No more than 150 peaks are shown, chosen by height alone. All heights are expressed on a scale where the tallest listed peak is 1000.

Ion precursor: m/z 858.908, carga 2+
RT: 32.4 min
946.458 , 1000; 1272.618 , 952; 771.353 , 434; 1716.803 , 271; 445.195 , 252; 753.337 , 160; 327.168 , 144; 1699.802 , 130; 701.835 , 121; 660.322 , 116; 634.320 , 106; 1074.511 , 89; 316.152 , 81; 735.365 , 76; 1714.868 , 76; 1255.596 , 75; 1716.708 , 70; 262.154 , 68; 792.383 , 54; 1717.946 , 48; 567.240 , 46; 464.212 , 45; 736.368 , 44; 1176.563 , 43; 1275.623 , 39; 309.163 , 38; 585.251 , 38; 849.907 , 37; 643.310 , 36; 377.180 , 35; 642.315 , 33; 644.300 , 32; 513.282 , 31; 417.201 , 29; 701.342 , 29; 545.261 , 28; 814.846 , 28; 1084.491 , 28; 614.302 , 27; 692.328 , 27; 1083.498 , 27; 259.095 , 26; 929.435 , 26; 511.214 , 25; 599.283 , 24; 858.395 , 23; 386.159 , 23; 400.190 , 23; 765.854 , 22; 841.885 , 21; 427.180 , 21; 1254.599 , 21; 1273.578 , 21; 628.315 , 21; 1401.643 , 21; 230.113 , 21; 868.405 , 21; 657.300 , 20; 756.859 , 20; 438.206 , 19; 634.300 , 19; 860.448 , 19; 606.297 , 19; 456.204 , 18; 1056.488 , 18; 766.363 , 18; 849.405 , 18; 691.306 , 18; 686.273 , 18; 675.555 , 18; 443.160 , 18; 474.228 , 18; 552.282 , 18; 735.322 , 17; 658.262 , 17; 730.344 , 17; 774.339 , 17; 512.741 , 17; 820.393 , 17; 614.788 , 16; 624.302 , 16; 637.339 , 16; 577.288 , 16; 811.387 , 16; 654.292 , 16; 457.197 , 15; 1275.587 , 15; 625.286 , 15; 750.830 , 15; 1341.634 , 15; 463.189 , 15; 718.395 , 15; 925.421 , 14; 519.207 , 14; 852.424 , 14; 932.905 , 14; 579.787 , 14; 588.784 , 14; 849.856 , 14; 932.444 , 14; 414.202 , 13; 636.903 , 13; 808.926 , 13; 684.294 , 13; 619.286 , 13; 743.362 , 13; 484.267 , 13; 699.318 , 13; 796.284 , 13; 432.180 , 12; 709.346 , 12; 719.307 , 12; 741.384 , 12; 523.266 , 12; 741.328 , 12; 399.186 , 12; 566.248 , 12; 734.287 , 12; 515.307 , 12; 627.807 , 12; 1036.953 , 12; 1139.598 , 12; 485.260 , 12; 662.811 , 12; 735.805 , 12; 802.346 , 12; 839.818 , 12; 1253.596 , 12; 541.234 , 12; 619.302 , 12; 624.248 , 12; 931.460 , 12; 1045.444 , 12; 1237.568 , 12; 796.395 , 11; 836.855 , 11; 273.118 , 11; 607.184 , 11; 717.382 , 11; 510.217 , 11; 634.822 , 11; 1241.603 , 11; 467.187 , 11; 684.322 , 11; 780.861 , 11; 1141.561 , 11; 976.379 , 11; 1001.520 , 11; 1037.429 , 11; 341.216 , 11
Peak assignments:
ion	m/z
y2	262.154
y3	377.180
y4	464.212
y5	577.288
y6	634.320
y7	735.365
y8	792.383
y9	849.405
y10	946.458
y11	1074.511
y13	1272.618
y14	1401.643
y14²⁺	701.342
y15²⁺	765.854
b3	316.152
b4	445.195
b7	771.353
b8	868.405
b9	925.421
b11	1083.498
b13	1253.596
y10-NH3	929.435
y11-H2O	1056.488
y13-H2O	1254.599
y13-NH3	1255.596
y13-H2O²⁺	627.807
y14-H2O²⁺	692.328
y15-H2O²⁺	756.859
b4-H2O	427.180
b6-H2O	625.286
b7-H2O	753.337
a4	417.201
a7	743.362
prec-H2O²⁺	849.907
prec	1716.803
int(TQ)	230.113
int(EE)	259.095
int(GGTG)	273.118
int(PTQ)	327.168
int(EEPT)	457.197
y7+i	736.368
Candidates:
- SVEEPTQPGGTGLSDSR - 0.99
Modifications: none
Molecular formula: C69H113N21O30
Theoretical neutral mass: 1715.7962 Da
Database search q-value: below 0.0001
Protein's organism: Homo sapiens
Order taken from the database: S1-V2, P5-T6, S16-R17

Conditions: The biological source of the sample is Homo sapiens. The sample: material: cerebral cortex; clinical group: Alzheimer disease; extract: sarkosyl-insoluble fraction. The sample was digested using trypsin. MS/MS acquired on timsTOF Pro.